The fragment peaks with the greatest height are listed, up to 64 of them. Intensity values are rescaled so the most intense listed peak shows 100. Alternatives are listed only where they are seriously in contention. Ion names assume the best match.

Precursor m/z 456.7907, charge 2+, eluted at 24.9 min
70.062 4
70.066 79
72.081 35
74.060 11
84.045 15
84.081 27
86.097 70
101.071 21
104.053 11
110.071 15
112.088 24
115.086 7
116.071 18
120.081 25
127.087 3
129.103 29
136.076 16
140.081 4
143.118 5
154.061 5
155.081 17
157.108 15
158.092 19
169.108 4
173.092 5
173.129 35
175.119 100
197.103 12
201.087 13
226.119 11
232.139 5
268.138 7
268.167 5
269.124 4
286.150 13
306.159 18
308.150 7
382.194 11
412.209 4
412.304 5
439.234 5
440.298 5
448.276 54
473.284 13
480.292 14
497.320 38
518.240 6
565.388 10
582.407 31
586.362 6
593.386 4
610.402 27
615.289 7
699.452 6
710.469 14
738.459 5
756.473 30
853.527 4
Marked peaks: 84.045 (Imm-Q-NH3) | 86.097 (Imm-L/I) | 101.071 (Imm-Q) | 112.088 (Imm-R-NH3) | 157.108 (y1-H2O) | 158.092 (y1-NH3) | 175.119 (y1) | 197.103 (b2-NH3) | 286.150 (y2-NH3) | 412.304 (a4) | 440.298 (b4) | 448.276 (p-NH3²⁺) | 473.284 (y4) | 480.292 (b5-NH3) | 497.320 (b5) | 582.407 (a6) | 586.362 (y5) | 610.402 (b6) | 699.452 (y6) | 710.469 (a7) | 738.459 (b7) | 756.473 (y7)
Likeliest peptide: RGLIGIQR (confidence 0.99)
Calculated monoisotopic mass: 911.5665 Da
Error: +0.4 ppm
Intensity explained: 53%
Bond coverage: 7 of 7
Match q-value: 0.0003
Neutral mass: 911.567 Da
Order not fixed by the main ion series: none

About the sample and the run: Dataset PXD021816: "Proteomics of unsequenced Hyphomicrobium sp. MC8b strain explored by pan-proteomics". The sample is from Hyphomicrobium sp. MC8b. Sample details: strain: MC8b; material: cells; medium: mineral minimal medium; time: exponential phase; genome: PRJEB40967. Proteins were digested with trypsin. Instrument = Q Exactive HF.